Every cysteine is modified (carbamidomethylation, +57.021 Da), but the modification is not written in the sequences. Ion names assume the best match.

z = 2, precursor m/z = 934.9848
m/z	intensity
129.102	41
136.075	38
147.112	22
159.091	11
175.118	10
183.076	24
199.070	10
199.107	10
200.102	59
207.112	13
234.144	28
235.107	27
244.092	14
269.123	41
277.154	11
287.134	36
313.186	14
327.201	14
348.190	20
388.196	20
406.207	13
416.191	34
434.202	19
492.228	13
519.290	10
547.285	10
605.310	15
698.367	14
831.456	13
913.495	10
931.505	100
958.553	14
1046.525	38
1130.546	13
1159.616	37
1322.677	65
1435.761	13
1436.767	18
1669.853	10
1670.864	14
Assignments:
147.112,y1
234.144,y2
492.228,y4
605.310,y5
931.505,y8
1046.525,y9
1159.616,y10
1322.677,y11
1435.761,y12
1669.853,y14
200.102,b2
287.134,b3
434.202,b4
547.285,b5
129.102,y1-H2O
913.495,y8-H2O
183.076,b2-NH3
269.123,b3-H2O
416.191,b4-H2O
406.207,a4
519.290,a5
199.107,int PT
207.112,int SF-CO
235.107,int SF
277.154,int IY
327.201,int PTK
348.190,int SFI
698.367,int PTKIEE
136.075,immonium Y
1436.767,y12 iso1
1670.864,y14 iso1
Top hit: AQSFIYIDPTKIEESK
Chance of being right: 99%
Could also be: -
Elemental formula: C85H133N19O28
Calculated monoisotopic mass: 1867.9567 Da
Backbone bonds with an ion: 11 of 15
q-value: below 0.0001
Measured neutral mass: 1867.955 Da
Stretches of unproven order: A1-Q2, P9-K11

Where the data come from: Species of origin: Sparus aurata. Sample details: material: skin mucus; treatment: hypoxia. The proteins were cleaved with trypsin. What were the spectra measured on? Q Exactive.